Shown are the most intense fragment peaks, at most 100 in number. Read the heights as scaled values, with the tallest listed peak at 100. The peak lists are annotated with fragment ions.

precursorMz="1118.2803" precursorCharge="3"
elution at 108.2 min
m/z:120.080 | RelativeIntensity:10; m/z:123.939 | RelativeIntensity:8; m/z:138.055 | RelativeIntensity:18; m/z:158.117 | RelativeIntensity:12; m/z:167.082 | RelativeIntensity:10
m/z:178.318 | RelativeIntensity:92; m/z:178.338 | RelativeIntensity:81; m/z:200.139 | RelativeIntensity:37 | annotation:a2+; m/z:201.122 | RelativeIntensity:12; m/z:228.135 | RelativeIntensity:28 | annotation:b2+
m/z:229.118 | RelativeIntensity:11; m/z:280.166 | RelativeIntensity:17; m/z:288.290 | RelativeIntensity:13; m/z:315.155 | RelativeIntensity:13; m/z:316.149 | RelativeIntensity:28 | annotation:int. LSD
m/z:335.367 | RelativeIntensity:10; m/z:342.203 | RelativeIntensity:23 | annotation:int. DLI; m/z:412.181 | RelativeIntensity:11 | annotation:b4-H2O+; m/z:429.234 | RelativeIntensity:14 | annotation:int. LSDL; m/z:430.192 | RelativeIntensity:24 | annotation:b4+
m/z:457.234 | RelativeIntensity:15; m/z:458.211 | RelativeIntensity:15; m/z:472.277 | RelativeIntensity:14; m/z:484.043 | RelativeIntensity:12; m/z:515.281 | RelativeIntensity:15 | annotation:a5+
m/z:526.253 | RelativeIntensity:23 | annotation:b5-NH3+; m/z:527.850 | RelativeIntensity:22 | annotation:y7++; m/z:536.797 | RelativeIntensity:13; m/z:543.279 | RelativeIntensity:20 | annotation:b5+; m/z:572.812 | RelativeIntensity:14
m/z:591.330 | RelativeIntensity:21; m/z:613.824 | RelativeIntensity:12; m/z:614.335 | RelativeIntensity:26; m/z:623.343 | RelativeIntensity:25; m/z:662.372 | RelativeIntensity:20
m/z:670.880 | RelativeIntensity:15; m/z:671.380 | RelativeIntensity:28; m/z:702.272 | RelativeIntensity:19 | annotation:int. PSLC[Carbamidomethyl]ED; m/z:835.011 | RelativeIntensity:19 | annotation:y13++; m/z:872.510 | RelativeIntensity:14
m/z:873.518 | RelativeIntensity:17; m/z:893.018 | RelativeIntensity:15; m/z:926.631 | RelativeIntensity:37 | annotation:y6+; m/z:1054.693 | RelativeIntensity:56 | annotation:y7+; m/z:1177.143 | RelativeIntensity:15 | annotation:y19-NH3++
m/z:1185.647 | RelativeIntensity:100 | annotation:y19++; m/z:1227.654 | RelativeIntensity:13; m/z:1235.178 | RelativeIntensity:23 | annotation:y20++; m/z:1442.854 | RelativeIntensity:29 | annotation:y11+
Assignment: NLSDLIDLVPSLC[Carbamidomethyl]EDLLSSVDQPLK[TMT6plex]IAR - 0.90
Formula: C144[13C]4H251N36[15N]O48S
Monoisotopic mass: 3351.8162 Da
Precursor mass error: +0.8 ppm
Bonds covered: 9 of 27
From protein: F-actin-capping protein subunit beta (CAPZB, P47756)
Protein positions: 24-51
Protein's organism: Homo sapiens
Residues whose order the peaks leave open: N1-L2, S3-D4, I6-L8, P10-D15, S18-D21, P23-R28

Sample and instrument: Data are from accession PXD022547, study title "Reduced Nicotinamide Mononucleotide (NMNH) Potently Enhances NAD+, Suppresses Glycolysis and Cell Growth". Sample origin: Homo sapiens. Experimental condition: material: cultured cells. Enzymatic digestion was performed using trypsin. MS instrument: Orbitrap Fusion Lumos | fragmentation: HCD.